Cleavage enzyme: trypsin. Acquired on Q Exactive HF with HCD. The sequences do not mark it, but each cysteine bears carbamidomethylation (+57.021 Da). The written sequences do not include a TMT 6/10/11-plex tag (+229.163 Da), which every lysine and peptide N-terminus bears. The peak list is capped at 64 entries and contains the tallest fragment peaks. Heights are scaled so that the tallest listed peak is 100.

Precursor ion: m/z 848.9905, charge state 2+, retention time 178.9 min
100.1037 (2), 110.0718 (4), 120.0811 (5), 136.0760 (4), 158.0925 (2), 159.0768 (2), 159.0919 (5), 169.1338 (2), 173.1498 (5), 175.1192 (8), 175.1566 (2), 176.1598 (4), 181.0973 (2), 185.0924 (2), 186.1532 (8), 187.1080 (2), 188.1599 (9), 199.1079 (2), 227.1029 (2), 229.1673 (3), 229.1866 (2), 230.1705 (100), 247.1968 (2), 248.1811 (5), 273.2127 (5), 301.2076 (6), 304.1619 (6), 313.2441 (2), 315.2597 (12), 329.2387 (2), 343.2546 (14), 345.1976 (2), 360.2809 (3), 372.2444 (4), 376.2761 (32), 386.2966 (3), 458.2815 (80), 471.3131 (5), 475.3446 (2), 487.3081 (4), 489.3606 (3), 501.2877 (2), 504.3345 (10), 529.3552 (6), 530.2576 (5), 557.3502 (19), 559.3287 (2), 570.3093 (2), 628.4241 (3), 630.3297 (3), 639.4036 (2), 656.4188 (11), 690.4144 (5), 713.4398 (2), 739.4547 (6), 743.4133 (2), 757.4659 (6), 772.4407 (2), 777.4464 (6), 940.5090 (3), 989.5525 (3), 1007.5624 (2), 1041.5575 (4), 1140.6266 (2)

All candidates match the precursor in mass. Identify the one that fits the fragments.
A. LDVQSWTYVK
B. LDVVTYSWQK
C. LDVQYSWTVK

Answer: B
Matched b and y fragment ions: 8 for A, 13 for B and 6 for C.

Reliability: near certain
Explained peaks: 376.2761 = y1 | 504.3345 = y2 | 690.4144 = y3 | 777.4464 = y4 | 940.5090 = y5 | 1041.5575 = y6 | 1140.6266 = y7 | 343.2546 = b1 | 458.2815 = b2 | 557.3502 = b3 | 656.4188 = b4 | 757.4659 = b5 | 1007.5624 = b7 | 487.3081 = y2-NH3 | 739.4547 = b5-H2O | 989.5525 = b7-H2O | 315.2597 = a1 | 529.3552 = a3 | 628.4241 = a4 | 136.0760 = Y immonium | 159.0919 = W immonium | 230.1705 = tag ion